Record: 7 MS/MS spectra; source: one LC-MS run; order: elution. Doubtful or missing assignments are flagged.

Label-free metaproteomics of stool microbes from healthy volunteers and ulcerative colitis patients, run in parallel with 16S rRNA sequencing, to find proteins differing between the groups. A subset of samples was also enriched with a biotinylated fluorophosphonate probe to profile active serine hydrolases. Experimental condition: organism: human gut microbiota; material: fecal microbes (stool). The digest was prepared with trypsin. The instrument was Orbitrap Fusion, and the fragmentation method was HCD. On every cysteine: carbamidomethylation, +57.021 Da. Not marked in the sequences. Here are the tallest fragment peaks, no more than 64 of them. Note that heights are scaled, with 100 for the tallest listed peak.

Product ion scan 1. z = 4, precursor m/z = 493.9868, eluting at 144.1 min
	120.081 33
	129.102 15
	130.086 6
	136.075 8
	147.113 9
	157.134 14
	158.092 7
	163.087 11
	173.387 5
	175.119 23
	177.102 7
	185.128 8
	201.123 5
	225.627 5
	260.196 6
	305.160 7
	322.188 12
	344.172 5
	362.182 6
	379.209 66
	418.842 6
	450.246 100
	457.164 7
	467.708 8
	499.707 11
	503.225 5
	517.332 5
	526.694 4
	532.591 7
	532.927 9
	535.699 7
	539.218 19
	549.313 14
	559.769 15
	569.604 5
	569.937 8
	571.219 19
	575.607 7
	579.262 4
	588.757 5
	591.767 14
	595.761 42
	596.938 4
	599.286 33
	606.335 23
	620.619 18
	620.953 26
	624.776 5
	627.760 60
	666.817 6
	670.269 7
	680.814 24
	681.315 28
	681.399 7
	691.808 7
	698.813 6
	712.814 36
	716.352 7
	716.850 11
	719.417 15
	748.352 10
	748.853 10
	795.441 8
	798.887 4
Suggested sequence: IAEYM(ox)NHLIDIGVAGFR, carrying a calcium ion in place of two protons (+37.947 Da) at an undetermined site
Confidence in the match: 85%
Other contenders: something else (15%)
Fragment matches:
	120.081 33 imm F
	129.102 15 none
	130.086 6 none
	136.075 8 imm Y
	147.113 9 none
	157.134 14 a2
	158.092 7 y1-NH3
	163.087 11 none
	173.387 5 none
	175.119 23 y1
	177.102 7 none
	185.128 8 b2
	201.123 5 none
	225.627 5 y4 2+
	260.196 6 none
	305.160 7 y2-NH3
	322.188 12 y2
	344.172 5 none
	362.182 6 y3-NH3
	379.209 66 y3
	418.842 6 none
	450.246 100 y4
	457.164 7 none
	467.708 8 none
	499.707 11 none
	503.225 5 none
	517.332 5 none
	526.694 4 none
	532.591 7 none
	532.927 9 none
	535.699 7 none
	539.218 19 none
	549.313 14 y5
	559.769 15 none
	569.604 5 none
	569.937 8 none
	571.219 19 none
	575.607 7 none
	579.262 4 none
	588.757 5 none
	591.767 14 none
	595.761 42 none
	596.938 4 y15 3+
	599.286 33 none
	606.335 23 y6
	620.619 18 y16 3+
	620.953 26 y16 3+ isotope
	624.776 5 none
	627.760 60 b10 2+
	666.817 6 y12-NH3 2+
	670.269 7 none
	680.814 24 none
	681.315 28 none
	681.399 7 none
	691.808 7 none
	698.813 6 none
	712.814 36 b12 2+
	716.352 7 none
	716.850 11 y13-CH4SO 2+
	719.417 15 y7
	748.352 10 none
	748.853 10 y13 2+
	795.441 8 none
	798.887 4 none

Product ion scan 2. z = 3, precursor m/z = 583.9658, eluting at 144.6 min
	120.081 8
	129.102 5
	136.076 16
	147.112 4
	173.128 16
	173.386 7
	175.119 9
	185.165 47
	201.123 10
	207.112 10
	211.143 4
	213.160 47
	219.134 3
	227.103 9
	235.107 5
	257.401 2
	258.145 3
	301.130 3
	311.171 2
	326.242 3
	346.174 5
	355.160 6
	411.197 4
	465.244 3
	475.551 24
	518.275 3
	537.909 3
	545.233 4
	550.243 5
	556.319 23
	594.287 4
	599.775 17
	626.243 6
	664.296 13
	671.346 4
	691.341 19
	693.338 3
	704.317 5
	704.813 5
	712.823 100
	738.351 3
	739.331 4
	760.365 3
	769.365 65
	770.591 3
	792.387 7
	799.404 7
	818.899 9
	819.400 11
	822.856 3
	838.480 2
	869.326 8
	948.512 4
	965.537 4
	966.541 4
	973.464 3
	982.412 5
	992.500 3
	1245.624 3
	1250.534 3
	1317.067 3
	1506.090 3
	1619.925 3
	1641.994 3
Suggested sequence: LVLPEVYDQDGNPLR with a sodium ion in place of a proton (+21.982 Da); the site is not settled
Confidence in the match: 90%
Other contenders: none
Fragment matches:
	120.081 8 none
	129.102 5 none
	136.076 16 imm Y
	147.112 4 none
	173.128 16 none
	173.386 7 none
	175.119 9 y1
	185.165 47 a2
	201.123 10 none
	207.112 10 none
	211.143 4 int(LP)
	213.160 47 b2
	219.134 3 none
	227.103 9 int(PE)
	235.107 5 none
	257.401 2 none
	258.145 3 none
	301.130 3 none
	311.171 2 none
	326.242 3 b3
	346.174 5 none
	355.160 6 none
	411.197 4 y7 2+
	465.244 3 none
	475.551 24 y12 3+
	518.275 3 none
	537.909 3 none
	545.233 4 none
	550.243 5 y9 2+
	556.319 23 y5
	594.287 4 none
	599.775 17 y10 2+
	626.243 6 none
	664.296 13 y11 2+
	671.346 4 none
	691.341 19 none
	693.338 3 none
	704.317 5 y12-NH3 2+
	704.813 5 y12-NH3 2+ isotope
	712.823 100 y12 2+
	738.351 3 none
	739.331 4 none
	760.365 3 y13-H2O 2+
	769.365 65 y13 2+
	770.591 3 none
	792.387 7 none
	799.404 7 none
	818.899 9 y14 2+
	819.400 11 y14 2+ isotope
	822.856 3 none
	838.480 2 none
	869.326 8 none
	948.512 4 none
	965.537 4 none
	966.541 4 none
	973.464 3 none
	982.412 5 none
	992.500 3 none
	1245.624 3 none
	1250.534 3 none
	1317.067 3 none
	1506.090 3 none
	1619.925 3 none
	1641.994 3 none

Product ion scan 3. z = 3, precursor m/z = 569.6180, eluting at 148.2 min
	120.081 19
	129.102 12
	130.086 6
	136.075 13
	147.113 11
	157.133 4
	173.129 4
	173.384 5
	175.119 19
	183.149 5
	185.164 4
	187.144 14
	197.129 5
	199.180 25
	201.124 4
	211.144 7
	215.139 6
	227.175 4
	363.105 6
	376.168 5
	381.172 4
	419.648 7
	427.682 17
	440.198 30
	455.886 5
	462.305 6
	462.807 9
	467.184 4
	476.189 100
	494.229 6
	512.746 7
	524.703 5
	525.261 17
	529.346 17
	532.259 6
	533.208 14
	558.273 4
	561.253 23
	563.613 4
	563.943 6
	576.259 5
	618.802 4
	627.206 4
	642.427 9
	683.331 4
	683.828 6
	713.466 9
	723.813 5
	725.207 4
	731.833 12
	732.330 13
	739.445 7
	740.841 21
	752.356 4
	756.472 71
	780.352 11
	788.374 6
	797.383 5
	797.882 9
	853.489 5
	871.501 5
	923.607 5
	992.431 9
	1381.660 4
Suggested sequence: LLDEAQAGDNIGALLR and a calcium ion in place of two protons (+37.947 Da), position not fixed by the fragments
Confidence in the match: 90%
Other contenders: none
Fragment matches:
	120.081 19 none
	129.102 12 none
	130.086 6 none
	136.075 13 none
	147.113 11 none
	157.133 4 none
	173.129 4 none
	173.384 5 none
	175.119 19 y1
	183.149 5 none
	185.164 4 none
	187.144 14 none
	197.129 5 none
	199.180 25 a2
	201.124 4 none
	211.144 7 none
	215.139 6 none
	227.175 4 b2
	363.105 6 none
	376.168 5 none
	381.172 4 none
	419.648 7 none
	427.682 17 none
	440.198 30 none
	455.886 5 y13 3+
	462.305 6 none
	462.807 9 none
	467.184 4 none
	476.189 100 none
	494.229 6 y14 3+
	512.746 7 none
	524.703 5 none
	525.261 17 none
	529.346 17 y5
	532.259 6 none
	533.208 14 none
	558.273 4 none
	561.253 23 none
	563.613 4 precursor-H2O 3+
	563.943 6 precursor-NH3 3+
	576.259 5 none
	618.802 4 none
	627.206 4 none
	642.427 9 y6
	683.331 4 y13 2+
	683.828 6 y13 2+ isotope
	713.466 9 none
	723.813 5 none
	725.207 4 none
	731.833 12 y14-H2O 2+
	732.330 13 y14-NH3 2+
	739.445 7 y7-NH3
	740.841 21 y14 2+
	752.356 4 none
	756.472 71 y7
	780.352 11 none
	788.374 6 y15-H2O 2+
	797.383 5 y15 2+
	797.882 9 y15 2+ isotope
	853.489 5 y8-H2O
	871.501 5 y8
	923.607 5 none
	992.431 9 none
	1381.660 4 none

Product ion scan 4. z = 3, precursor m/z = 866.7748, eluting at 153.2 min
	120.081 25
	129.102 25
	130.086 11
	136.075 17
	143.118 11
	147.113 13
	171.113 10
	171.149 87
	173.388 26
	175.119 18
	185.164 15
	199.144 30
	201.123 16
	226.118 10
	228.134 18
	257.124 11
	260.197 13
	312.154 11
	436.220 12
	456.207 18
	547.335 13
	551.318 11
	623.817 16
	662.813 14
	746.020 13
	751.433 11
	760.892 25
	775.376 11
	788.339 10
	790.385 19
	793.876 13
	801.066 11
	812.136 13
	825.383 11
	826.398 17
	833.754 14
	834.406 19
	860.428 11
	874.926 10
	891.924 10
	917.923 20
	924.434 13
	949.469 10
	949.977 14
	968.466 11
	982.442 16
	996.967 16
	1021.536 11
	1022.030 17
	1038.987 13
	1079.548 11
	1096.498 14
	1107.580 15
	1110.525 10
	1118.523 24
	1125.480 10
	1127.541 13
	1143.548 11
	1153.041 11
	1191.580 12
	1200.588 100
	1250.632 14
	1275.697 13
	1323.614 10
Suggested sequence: VVGGEDARPHSW(diox)PWQISLQYLK
Confidence in the match: 35%
Other contenders: something else (65%)
Fragment matches:
	120.081 25 none
	129.102 25 y1-H2O
	130.086 11 y1-NH3
	136.075 17 imm Y
	143.118 11 none
	147.113 13 y1
	171.113 10 none
	171.149 87 a2
	173.388 26 none
	175.119 18 none
	185.164 15 none
	199.144 30 b2
	201.123 16 none
	226.118 10 none
	228.134 18 none
	257.124 11 none
	260.197 13 y2
	312.154 11 none
	436.220 12 none
	456.207 18 none
	547.335 13 none
	551.318 11 y4
	623.817 16 none
	662.813 14 none
	746.020 13 none
	751.433 11 y6
	760.892 25 none
	775.376 11 none
	788.339 10 none
	790.385 19 none
	793.876 13 none
	801.066 11 none
	812.136 13 none
	825.383 11 none
	826.398 17 none
	833.754 14 y21 3+
	834.406 19 none
	860.428 11 none
	874.926 10 none
	891.924 10 none
	917.923 20 none
	924.434 13 b16 2+
	949.469 10 none
	949.977 14 none
	968.466 11 none
	982.442 16 none
	996.967 16 none
	1021.536 11 y16 2+
	1022.030 17 y16 2+ isotope
	1038.987 13 none
	1079.548 11 none
	1096.498 14 none
	1107.580 15 none
	1110.525 10 none
	1118.523 24 none
	1125.480 10 none
	1127.541 13 none
	1143.548 11 y18 2+
	1153.041 11 none
	1191.580 12 y20-H2O 2+
	1200.588 100 y20 2+
	1250.632 14 none
	1275.697 13 y10
	1323.614 10 b12

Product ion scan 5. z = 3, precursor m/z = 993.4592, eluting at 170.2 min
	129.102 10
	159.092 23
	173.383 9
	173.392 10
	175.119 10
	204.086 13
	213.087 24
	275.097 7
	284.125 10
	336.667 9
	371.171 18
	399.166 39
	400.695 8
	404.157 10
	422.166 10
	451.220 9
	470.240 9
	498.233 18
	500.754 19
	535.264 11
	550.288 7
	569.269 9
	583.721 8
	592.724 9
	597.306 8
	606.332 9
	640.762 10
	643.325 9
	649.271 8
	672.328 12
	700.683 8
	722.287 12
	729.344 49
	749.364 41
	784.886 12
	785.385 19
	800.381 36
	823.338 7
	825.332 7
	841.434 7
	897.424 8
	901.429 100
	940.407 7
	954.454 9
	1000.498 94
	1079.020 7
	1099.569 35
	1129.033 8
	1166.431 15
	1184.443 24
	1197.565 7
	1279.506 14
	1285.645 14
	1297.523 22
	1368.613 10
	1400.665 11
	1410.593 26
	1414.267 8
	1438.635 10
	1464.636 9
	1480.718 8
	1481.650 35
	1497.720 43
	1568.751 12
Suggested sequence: (carb)-SGSFYHTCGGSLIAPDWVVTAGHCISR
Confidence in the match: 80%
Other contenders: something else (20%)
Fragment matches:
	129.102 10 none
	159.092 23 imm W
	173.383 9 none
	173.392 10 none
	175.119 10 y1
	204.086 13 none
	213.087 24 int(PD)
	275.097 7 b3
	284.125 10 int(APD)
	336.667 9 y5 2+
	371.171 18 none
	399.166 39 int(PDW)
	400.695 8 y7 2+
	404.157 10 b4-H2O
	422.166 10 b4
	451.220 9 y8 2+
	470.240 9 none
	498.233 18 int(PDWV)
	500.754 19 y9 2+
	535.264 11 y4
	550.288 7 y10 2+
	569.269 9 none
	583.721 8 b11-H2O 2+
	592.724 9 b11 2+
	597.306 8 int(PDWVV)
	606.332 9 none
	640.762 10 none
	643.325 9 y11 2+
	649.271 8 b12 2+
	672.328 12 y5
	700.683 8 none
	722.287 12 b6
	729.344 49 y6
	749.364 41 y13 2+
	784.886 12 y14 2+
	785.385 19 y14 2+ isotope
	800.381 36 y7
	823.338 7 b7
	825.332 7 none
	841.434 7 y15 2+
	897.424 8 none
	901.429 100 y8
	940.407 7 b17 2+
	954.454 9 none
	1000.498 94 y9
	1079.020 7 none
	1099.569 35 y10
	1129.033 8 y21 2+
	1166.431 15 b11-H2O
	1184.443 24 b11
	1197.565 7 y22 2+
	1279.506 14 b12-H2O
	1285.645 14 y11
	1297.523 22 b12
	1368.613 10 none
	1400.665 11 y12
	1410.593 26 b13
	1414.267 8 none
	1438.635 10 none
	1464.636 9 none
	1480.718 8 y13-NH3
	1481.650 35 b14
	1497.720 43 y13
	1568.751 12 y14

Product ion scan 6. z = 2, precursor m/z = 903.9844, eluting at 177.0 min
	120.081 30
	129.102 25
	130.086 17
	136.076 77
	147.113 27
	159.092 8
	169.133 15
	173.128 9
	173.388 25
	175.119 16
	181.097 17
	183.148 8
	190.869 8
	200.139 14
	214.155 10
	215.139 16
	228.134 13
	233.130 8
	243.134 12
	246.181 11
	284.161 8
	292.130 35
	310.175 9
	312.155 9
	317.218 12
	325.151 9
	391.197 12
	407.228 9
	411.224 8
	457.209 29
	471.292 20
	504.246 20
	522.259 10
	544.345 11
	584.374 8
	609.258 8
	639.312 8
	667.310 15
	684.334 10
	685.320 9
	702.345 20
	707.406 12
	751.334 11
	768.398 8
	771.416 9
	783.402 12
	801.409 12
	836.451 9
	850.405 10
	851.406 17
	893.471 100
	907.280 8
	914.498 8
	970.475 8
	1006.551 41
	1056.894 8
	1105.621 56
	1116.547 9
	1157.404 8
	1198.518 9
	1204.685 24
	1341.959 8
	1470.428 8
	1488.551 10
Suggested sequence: D(-h2o)LTYQVVLGEYNLAVK
Confidence in the match: 75%
Other contenders: DLT(-h2o)YQVVLGEYNLAVK (10%); something else (15%)
Localization is not certain.
Fragment matches, assuming the first:
	120.081 30 none
	129.102 25 y1-H2O
	130.086 17 y1-NH3
	136.076 77 imm Y
	147.113 27 y1
	159.092 8 none
	169.133 15 none
	173.128 9 none
	173.388 25 none
	175.119 16 none
	181.097 17 none
	183.148 8 none
	190.869 8 none
	200.139 14 int(QV-CO)
	214.155 10 none
	215.139 16 int(LT)
	228.134 13 int(QV)
	233.130 8 none
	243.134 12 none
	246.181 11 y2
	284.161 8 a3
	292.130 35 int(YQ)
	310.175 9 none
	312.155 9 b3
	317.218 12 y3
	325.151 9 none
	391.197 12 int(YQV)
	407.228 9 none
	411.224 8 none
	457.209 29 b4-H2O
	471.292 20 none
	504.246 20 none
	522.259 10 none
	544.345 11 y5
	584.374 8 none
	609.258 8 none
	639.312 8 none
	667.310 15 none
	684.334 10 b6-H2O
	685.320 9 b6-NH3
	702.345 20 b6
	707.406 12 y6
	751.334 11 none
	768.398 8 none
	771.416 9 none
	783.402 12 b7-H2O
	801.409 12 b7
	836.451 9 y7
	850.405 10 none
	851.406 17 none
	893.471 100 y8
	907.280 8 none
	914.498 8 b8
	970.475 8 none
	1006.551 41 y9
	1056.894 8 none
	1105.621 56 y10
	1116.547 9 none
	1157.404 8 none
	1198.518 9 none
	1204.685 24 y11
	1341.959 8 none
	1470.428 8 none
	1488.551 10 none

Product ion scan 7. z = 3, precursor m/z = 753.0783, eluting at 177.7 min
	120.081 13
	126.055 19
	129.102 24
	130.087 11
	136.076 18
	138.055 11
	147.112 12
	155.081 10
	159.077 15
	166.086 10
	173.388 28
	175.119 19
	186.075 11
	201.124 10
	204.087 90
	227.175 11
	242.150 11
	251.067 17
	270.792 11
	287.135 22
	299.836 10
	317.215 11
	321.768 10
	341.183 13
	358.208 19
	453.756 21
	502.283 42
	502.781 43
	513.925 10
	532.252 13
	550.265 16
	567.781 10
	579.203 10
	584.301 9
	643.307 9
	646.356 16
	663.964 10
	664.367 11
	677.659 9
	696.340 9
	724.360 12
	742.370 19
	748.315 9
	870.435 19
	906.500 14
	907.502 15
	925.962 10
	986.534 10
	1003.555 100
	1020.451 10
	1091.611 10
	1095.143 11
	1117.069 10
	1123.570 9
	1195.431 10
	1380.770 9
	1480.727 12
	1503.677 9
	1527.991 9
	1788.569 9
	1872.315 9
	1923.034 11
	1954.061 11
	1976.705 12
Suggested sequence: SAQLGDAVQLASLPPAGD(-h2o)ILPNK
Confidence in the match: 35%
Other contenders: something else (65%)
Fragment matches:
	120.081 13 none
	126.055 19 none
	129.102 24 y1-H2O
	130.087 11 y1-NH3
	136.076 18 none
	138.055 11 none
	147.112 12 y1
	155.081 10 none
	159.077 15 b2
	166.086 10 none
	173.388 28 none
	175.119 19 none
	186.075 11 none
	201.124 10 none
	204.087 90 none
	227.175 11 none
	242.150 11 none
	251.067 17 none
	270.792 11 none
	287.135 22 b3
	299.836 10 none
	317.215 11 none
	321.768 10 none
	341.183 13 y3-NH3
	358.208 19 y3
	453.756 21 y9 2+
	502.283 42 y10 2+
	502.781 43 y10 2+ isotope
	513.925 10 none
	532.252 13 none
	550.265 16 none
	567.781 10 none
	579.203 10 none
	584.301 9 none
	643.307 9 b7
	646.356 16 none
	663.964 10 none
	664.367 11 y6-NH3
	677.659 9 none
	696.340 9 none
	724.360 12 b8-H2O
	742.370 19 b8
	748.315 9 none
	870.435 19 b9
	906.500 14 y9
	907.502 15 y9 isotope
	925.962 10 none
	986.534 10 y10-NH3
	1003.555 100 y10
	1020.451 10 none
	1091.611 10 none
	1095.143 11 none
	1117.069 10 none
	1123.570 9 b12-H2O
	1195.431 10 none
	1380.770 9 none
	1480.727 12 none
	1503.677 9 none
	1527.991 9 none
	1788.569 9 none
	1872.315 9 none
	1923.034 11 none
	1954.061 11 y20-NH3
	1976.705 12 none